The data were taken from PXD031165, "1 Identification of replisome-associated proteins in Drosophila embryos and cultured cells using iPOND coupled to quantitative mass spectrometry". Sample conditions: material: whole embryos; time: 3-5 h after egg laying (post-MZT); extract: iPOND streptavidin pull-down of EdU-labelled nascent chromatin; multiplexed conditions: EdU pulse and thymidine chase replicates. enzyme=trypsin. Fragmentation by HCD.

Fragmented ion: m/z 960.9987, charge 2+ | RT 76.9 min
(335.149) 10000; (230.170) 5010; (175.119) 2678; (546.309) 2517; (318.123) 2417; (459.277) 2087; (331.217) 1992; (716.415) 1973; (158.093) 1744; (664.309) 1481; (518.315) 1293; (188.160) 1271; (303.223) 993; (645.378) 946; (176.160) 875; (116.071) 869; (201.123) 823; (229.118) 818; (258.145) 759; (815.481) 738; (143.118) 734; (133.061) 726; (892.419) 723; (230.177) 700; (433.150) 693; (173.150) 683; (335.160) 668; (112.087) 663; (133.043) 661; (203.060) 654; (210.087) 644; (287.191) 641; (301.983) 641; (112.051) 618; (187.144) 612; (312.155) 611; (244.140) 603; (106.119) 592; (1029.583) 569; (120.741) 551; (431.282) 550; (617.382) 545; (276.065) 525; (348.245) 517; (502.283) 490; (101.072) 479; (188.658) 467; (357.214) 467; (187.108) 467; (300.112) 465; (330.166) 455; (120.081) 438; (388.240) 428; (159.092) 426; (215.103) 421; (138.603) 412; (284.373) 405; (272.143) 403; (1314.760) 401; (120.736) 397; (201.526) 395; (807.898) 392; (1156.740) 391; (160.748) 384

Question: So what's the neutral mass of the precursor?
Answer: 1919.983 Da. Working: subtract the proton mass 1.00728 from the m/z, then multiply by 2.

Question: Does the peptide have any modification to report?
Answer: Affirmative: a TMT 6/10/11-plex tag on the N-terminus and carbamidomethylation on C14.

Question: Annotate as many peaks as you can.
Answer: 175.119 y1; 335.149 y2; 664.309 y5; 892.419 y7; 331.217 b1; 459.277 b2; 546.309 b3; 645.378 b4; 716.415 b5; 815.481 b6; 1029.583 b8; 158.093 y1-NH3; 318.123 y2-NH3; 433.150 y3-NH3; 303.223 a1; 431.282 a2; 518.315 a3; 617.382 a4; 187.108 internal SV; 201.123 internal DL-CO; 215.103 internal VD; 229.118 internal DL; 258.145 internal SVA; 276.065 internal DC[+57.0215]; 312.155 internal LDT-H2O; 330.166 internal LDT; 357.214 internal SVAV; 101.072 immonium Q; 112.087 immonium R-NH3; 133.043 immonium C(cam); 230.170 tag ion

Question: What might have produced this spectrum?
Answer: [+229.1629]-TQSVAVVDLDTLDC[+57.0215]R
ID confidence: almost certain, 99%

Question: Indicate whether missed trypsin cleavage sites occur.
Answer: No, none.

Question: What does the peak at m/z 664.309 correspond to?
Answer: m/z 664.309 is assigned as y5, that is, the last 5 residues (TLDCR), charge 1+.